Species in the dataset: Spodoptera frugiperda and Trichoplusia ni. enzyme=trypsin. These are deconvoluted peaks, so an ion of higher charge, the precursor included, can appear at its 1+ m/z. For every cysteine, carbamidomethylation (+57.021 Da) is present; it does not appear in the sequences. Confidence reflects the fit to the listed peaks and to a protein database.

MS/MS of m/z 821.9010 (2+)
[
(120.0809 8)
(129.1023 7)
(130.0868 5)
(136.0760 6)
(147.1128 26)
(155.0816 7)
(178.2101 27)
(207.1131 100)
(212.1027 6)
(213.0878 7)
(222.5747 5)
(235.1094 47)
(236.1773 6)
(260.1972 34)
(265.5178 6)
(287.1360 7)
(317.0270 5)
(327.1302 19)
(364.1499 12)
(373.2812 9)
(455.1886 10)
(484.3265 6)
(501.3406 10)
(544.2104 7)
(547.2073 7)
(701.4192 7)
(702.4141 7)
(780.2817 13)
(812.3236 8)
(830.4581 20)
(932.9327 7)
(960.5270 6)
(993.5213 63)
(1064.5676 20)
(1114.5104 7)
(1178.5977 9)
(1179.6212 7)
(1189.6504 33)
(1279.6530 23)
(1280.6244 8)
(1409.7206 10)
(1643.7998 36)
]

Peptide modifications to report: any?
Nope.

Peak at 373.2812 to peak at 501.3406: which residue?
A difference of 128.0594 is observed; it matches glutamine (Q), residue mass 128.0586.

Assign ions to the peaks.
y1 +K (147.1128), y2 +L (260.1972), y3 +L (373.2812), y4 +Q (501.3406), y6 +AE (701.4192), y7 +E (830.4581), y8 +Y (993.5213), y9 +A (1064.5676), y10 +N (1178.5977), y11 +T (1279.6530), b2 +SF (235.1094), b3 +E (364.1499), y1-H2O (129.1023), y1-NH3 (130.0868), a2 (207.1131), TNA internal (287.1360), immonium F (120.0809), immonium Y (136.0760)

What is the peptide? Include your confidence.
SFETNAYEAEQLLK
Estimated probability: 99%

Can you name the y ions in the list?
y1, y2, y3, y4, y6, y7, y8, y9, y10 and y11.

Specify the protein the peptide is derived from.
Active breakpoint cluster region-related protein isoform X1 (LOC118269121, A0A9R0DVN2, Spodoptera frugiperda), residues 1100 to 1113 (other genes whose proteins hold it: 2).

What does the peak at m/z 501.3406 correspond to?
The ion y4 accounts for m/z 501.3406: the last 4 residues (QLLK), charge 1+.

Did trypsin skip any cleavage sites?
It has none.